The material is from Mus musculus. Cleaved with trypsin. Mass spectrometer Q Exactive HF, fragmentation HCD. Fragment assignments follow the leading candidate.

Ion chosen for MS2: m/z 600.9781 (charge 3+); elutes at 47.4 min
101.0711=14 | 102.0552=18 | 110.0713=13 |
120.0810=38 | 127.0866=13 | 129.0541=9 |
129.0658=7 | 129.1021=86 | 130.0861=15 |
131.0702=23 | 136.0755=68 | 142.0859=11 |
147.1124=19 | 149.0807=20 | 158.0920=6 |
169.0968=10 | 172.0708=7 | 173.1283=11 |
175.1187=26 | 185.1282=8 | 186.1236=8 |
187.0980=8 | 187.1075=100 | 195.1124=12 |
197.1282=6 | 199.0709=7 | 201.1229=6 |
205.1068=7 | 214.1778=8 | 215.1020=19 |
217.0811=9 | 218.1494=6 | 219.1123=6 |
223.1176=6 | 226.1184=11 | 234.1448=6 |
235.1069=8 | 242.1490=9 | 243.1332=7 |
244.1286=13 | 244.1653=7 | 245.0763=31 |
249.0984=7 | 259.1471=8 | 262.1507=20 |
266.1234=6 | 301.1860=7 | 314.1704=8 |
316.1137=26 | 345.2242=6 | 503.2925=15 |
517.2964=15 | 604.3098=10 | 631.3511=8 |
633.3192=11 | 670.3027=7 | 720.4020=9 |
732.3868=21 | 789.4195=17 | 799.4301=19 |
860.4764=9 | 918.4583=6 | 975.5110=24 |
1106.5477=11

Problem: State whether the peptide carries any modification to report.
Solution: Nope.

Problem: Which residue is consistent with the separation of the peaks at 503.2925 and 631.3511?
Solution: For a gap of 128.0586, the match is glutamine (Q), with residue mass 128.0586.

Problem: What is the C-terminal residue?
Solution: Arginine, i.e. R.

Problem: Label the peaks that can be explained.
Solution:
y1+	175.1187
y4+	503.2925
y5+	631.3511
y7+	789.4195
y8+	918.4583
b2+	266.1234
b6+	720.4020
y1-NH3+	158.0920
b2-NH3+	249.0984
b5-NH3+	604.3098
a1+	101.0711
immonium E	102.0552
immonium H	110.0713
immonium Y	136.0755

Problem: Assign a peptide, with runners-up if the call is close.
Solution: QHLLEVYEGTQSQLR
Confidence in the match: almost certain

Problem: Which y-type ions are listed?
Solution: y1, y4, y5, y7 and y8.

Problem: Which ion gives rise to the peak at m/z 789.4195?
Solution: Assignment for m/z 789.4195: y7+, i.e. the last 7 residues (GTQSQLR), charge 1+.

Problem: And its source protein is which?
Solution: Centrosomal protein of 152 kDa (Cep152, A2AUM9), residues 689 to 703.